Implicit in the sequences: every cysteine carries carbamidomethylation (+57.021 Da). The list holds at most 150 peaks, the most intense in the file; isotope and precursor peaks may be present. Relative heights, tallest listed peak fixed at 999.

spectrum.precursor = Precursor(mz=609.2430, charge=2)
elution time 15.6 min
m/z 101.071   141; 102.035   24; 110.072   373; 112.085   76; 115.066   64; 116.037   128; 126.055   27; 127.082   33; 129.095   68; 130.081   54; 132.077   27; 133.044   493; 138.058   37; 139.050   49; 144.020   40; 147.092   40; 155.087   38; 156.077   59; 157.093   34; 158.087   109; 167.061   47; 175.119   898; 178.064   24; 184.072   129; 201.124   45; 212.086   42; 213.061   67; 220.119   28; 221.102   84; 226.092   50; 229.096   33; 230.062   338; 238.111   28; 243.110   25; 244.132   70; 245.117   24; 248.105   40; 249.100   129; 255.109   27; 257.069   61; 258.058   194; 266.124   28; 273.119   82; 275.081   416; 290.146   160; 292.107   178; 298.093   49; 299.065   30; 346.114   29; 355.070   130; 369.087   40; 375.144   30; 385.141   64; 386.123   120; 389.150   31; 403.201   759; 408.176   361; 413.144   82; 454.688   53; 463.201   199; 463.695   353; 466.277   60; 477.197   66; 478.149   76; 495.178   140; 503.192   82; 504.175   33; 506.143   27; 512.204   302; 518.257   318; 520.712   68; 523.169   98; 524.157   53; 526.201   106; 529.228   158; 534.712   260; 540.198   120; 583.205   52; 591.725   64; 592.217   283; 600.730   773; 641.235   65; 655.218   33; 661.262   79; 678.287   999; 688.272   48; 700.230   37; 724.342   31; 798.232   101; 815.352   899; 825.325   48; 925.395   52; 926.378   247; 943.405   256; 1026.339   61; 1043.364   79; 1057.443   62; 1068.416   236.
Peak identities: y1 +R = 175.119 | y2 +D = 290.146 | y4 +DI = 518.257 | y5 +C = 678.287 | y6 +H = 815.352 | y6 2+ = 408.176 | y7 +Q = 943.405 | y8 +N = 1057.443 | y8 2+ = 529.228 | b2 +CN = 275.081 | b4 +QH = 540.198 | b5 +C = 700.230 | b8 +DID = 1043.364 | y2-NH3 = 273.119 | y5-NH3 = 661.262 | y7-H2O = 925.395 | y7-NH3 = 926.378 | y7-H2O 2+ = 463.201 | y7-NH3 2+ = 463.695 | y8-NH3 2+ = 520.712 | b2-H2O = 257.069 | b2-NH3 = 258.058 | b4-NH3 = 523.169 | b6-NH3 = 798.232 | b8-NH3 = 1026.339 | a1 = 133.044 | a3 = 375.144 | a4 = 512.204 | parent-NH3 2+ = 600.730 | int. NQ = 243.110 | int. QH = 266.124 | int. CDI = 389.150 | int. CDID = 504.175 | imm. Q = 101.071 | imm. H = 110.072 | imm. R-NH3 = 112.085
Candidate: CNQHCDIDR
Confidence: 0.99
Elemental formula: C45H72N18O18S2
Calculated mass: 1216.4713 Da
Precursor error: +0.1 ppm
Matched intensity: 62%
Cleavages seen: 7 of 8
Source protein: Mucin-5B (MUC5B, Q9HC84)
Protein positions: 4973-4981
Neutral mass: 1216.471 Da
Specificity: one end was not made by the enzyme

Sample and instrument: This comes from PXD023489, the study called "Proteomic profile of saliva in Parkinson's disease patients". The sample under study is from Homo sapiens. Sample details: material: saliva. The proteins underwent trypsin digestion. The instrument in this experiment was Q Exactive.